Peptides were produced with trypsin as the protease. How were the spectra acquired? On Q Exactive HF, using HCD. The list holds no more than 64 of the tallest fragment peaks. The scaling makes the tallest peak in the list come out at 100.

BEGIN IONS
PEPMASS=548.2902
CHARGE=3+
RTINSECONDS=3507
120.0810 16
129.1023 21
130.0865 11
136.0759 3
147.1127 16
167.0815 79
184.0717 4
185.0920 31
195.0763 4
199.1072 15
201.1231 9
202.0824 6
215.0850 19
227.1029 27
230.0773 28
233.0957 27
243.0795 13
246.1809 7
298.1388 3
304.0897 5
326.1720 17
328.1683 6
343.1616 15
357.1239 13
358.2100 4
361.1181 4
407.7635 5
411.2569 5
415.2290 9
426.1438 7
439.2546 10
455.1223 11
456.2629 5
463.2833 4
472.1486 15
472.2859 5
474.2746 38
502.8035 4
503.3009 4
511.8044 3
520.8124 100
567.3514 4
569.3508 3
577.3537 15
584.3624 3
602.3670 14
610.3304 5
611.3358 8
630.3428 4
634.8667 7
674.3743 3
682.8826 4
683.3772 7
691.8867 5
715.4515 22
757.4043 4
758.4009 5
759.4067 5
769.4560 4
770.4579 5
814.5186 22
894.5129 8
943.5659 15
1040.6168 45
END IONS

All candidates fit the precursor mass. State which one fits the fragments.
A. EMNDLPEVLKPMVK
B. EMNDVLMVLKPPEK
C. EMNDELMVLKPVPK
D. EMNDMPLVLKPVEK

The peptide is EMNDLPEVLKPMVK (A). For the b and y ions, the match counts are 15 for A, 5 for B, 5 for C and 6 for D.

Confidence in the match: very strong, 99%
What each peak is: 129.1023 (y1-18); 130.0865 (y1-17); 147.1127 (y1); 199.1072 (internal-PE-28); 202.0824 (internal-ND-28); 227.1029 (internal-PE); 230.0773 (internal-ND); 233.0957 (a2); 243.0795 (b2-18); 246.1809 (y2); 326.1720 (internal-DLP); 328.1683 (internal-PMV); 343.1616 (internal-NDL); 357.1239 (b3-18); 361.1181 (internal-MND); 407.7635 (y7^2); 439.2546 (internal-LPEV); 456.2629 (y4-18); 463.2833 (y8-18^2); 472.1486 (b4-18); 472.2859 (y8^2); 474.2746 (y4); 511.8044 (y9-18^2); 520.8124 (y9^2); 567.3514 (internal-PEVLK); 577.3537 (y10^2); 602.3670 (y5); 634.8667 (y11^2); 682.8826 (y12-18^2); 683.3772 (y12-17^2); 691.8867 (y12^2); 715.4515 (y6); 757.4043 (y13^2); 814.5186 (y7); 943.5659 (y8); 1040.6168 (y9)
Likely interfering peptide: RIPNEFIGALIGPGGK, 3+, precursor 546.98. Ions: 358.2100 (y4); 415.2290 (y5); 610.3304 (b5); 769.4560 (y9)